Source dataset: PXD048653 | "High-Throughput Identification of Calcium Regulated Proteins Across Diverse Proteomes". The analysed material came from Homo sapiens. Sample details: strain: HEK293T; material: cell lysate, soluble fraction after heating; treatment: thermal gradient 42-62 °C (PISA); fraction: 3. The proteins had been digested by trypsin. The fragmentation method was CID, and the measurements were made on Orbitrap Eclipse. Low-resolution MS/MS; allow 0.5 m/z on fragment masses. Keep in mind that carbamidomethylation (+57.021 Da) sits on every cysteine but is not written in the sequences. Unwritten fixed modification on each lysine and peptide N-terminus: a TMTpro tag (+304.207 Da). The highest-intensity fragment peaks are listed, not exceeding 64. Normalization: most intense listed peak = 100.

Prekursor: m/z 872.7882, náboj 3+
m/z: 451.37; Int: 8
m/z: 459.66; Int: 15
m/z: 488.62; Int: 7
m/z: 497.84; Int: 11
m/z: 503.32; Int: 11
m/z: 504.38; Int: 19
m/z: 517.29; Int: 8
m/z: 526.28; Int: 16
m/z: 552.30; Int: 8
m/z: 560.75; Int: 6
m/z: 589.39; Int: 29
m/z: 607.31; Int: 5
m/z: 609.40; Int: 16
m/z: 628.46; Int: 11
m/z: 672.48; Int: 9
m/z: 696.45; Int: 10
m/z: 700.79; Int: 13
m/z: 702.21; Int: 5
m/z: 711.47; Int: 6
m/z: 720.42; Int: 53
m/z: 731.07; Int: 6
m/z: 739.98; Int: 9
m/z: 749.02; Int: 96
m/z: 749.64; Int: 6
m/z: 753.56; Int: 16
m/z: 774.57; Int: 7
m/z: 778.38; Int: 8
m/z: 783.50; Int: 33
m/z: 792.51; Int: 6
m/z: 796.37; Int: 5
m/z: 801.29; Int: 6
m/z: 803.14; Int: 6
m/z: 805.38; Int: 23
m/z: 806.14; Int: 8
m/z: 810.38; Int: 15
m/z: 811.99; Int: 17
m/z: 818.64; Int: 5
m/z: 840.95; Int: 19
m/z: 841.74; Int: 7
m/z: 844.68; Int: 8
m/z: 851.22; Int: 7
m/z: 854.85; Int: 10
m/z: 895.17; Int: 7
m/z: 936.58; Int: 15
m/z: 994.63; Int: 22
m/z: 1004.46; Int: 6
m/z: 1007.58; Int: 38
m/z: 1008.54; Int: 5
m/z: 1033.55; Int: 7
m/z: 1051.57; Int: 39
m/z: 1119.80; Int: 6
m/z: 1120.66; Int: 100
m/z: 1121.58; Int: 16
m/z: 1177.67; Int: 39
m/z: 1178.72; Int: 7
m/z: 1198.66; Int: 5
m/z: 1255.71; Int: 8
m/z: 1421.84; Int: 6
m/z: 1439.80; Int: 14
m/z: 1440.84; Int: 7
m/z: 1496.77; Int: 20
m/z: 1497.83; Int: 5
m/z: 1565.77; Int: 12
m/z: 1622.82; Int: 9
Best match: ASGSGGGSAALGPSGFGPSGGSGTK
Confidence: 0.99
Modifications: only the fixed ones; Precursor mass error: -0.3 ppm; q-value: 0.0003; Protein match: Bromodomain-containing protein 2 (BRD2, P25440); Protein positions: 590-614; Organism: Homo sapiens; Observed mass: 2615.343 Da
Interpreted peaks: 451.37 = y1 | 497.84 = y8(2+) | 503.32 = b3-NH3 | 504.38 = b10(2+) | 526.28 = y9(2+) | 552.30 = y2 | 589.39 = b4-H2O or b12(2+) | 607.31 = b4 | 609.40 = y3 | 628.46 = y11(2+) | 696.45 = y4 | 711.47 = y13-H2O(2+) | 720.42 = y13(2+) | 739.98 = y14-H2O(2+) | 749.02 = y14(2+) | 753.56 = y5 | 774.57 = b16-H2O(2+) | 778.38 = b7 | 783.50 = b16(2+) | 792.51 = y6-H2O | 803.14 = b17-H2O(2+) | 805.38 = y15(2+) | 810.38 = y6 | 811.99 = b17(2+) | 840.95 = y16(2+) | 895.17 = b19-H2O(2+) | 936.58 = b9 | 994.63 = y8 | 1004.46 = b22(2+) | 1007.58 = b10 | 1008.54 = b10 isotope | 1051.57 = y9 | 1120.66 = b11 | 1121.58 = b11 isotope | 1177.67 = b12 | 1178.72 = b12 isotope | 1198.66 = y10 | 1255.71 = y11 | 1421.84 = y13-H2O | 1439.80 = y13 | 1440.84 = y13 isotope | 1496.77 = y14 | 1497.83 = y14 isotope | 1565.77 = b16 | 1622.82 = b17